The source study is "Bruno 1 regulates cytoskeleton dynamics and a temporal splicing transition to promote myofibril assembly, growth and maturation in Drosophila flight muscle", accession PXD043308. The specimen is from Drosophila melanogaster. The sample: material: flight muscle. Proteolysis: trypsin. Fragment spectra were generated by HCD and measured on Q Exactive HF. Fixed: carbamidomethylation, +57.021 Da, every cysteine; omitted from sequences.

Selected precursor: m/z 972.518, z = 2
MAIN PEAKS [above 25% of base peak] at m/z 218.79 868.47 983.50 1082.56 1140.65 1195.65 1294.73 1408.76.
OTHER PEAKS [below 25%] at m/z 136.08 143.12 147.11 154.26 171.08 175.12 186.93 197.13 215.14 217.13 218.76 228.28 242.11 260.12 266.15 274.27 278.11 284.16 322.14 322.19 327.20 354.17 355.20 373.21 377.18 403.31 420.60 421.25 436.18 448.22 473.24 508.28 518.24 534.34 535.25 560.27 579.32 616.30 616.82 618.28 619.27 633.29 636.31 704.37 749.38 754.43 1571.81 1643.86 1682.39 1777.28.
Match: ITSAYNVLVDNGYIVFR (0.99)
Explained intensity: 69%
Observed mass: 1943.021 Da
Ion assignments: immonium Y 136.08; y_1 175.12; b_2-H2O 197.13; b_2 215.14; TSA-H2O internal 242.11; TSA internal 260.12; YN internal 278.11; b_3-H2O 284.16; SAY internal 322.14; y_2 322.19; NVL internal 327.20; b_4-H2O 355.20; b_4 373.21; YNV internal 377.18; y_3 421.25; SAYN internal 436.18; AYNV internal 448.22; y_4 534.34; b_6-NH3 633.29; b_7 749.38; y_6 754.43; y_7 868.47; y_8 983.50; y_9 1082.56; y_10 1195.65; y_11 1294.73; y_12 1408.76; y_13 1571.81